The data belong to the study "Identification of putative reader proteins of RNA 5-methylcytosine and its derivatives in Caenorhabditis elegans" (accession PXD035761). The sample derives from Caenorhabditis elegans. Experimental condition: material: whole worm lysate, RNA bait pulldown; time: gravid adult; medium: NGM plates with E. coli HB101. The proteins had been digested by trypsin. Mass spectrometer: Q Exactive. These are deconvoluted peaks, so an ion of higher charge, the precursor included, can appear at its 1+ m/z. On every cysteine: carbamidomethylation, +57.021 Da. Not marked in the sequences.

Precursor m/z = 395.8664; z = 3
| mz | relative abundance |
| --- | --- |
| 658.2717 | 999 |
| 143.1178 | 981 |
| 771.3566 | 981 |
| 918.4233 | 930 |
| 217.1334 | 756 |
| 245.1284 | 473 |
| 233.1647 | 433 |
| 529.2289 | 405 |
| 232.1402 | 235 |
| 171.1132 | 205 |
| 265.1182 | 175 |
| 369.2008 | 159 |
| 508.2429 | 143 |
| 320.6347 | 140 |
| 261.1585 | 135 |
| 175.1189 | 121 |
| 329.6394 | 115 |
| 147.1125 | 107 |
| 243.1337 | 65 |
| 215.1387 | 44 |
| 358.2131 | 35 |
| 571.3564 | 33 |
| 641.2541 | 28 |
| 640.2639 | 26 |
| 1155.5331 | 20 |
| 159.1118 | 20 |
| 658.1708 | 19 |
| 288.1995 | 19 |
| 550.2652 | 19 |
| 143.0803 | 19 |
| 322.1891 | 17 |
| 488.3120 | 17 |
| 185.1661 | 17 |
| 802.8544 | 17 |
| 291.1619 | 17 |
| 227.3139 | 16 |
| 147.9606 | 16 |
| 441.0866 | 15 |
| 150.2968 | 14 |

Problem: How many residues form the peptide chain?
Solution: A total of 10 residues.

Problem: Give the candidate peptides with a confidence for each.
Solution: AVPFIECHGR (prob. 99%)

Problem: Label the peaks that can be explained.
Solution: 175.1189 = y1, 232.1402 = y2, 369.2008 = y3, 529.2289 = y4, 265.1182 = y4++, 658.2717 = y5, 329.6394 = y5++, 771.3566 = y6, 918.4233 = y7, 508.2429 = y8++, 171.1132 = b2, 640.2639 = y5-H2O, 320.6347 = y5-H2O++, 143.1178 = a2, 215.1387 = int IE-CO, 217.1334 = int PF-CO, 233.1647 = int FI-CO, 243.1337 = int IE, 245.1284 = int PF, 261.1585 = int FI, 358.2131 = int PFI

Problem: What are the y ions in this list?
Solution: y1, y2, y3, y4, y5, y6, y7 and y8.

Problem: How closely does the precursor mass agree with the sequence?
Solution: Taking 395.8660 as the calculated m/z, the error equals +1.1 ppm.

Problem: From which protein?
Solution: Collagen alpha-1(IV) chain (emb-9, P17139), residues 1700 to 1709.

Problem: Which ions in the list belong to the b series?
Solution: b2.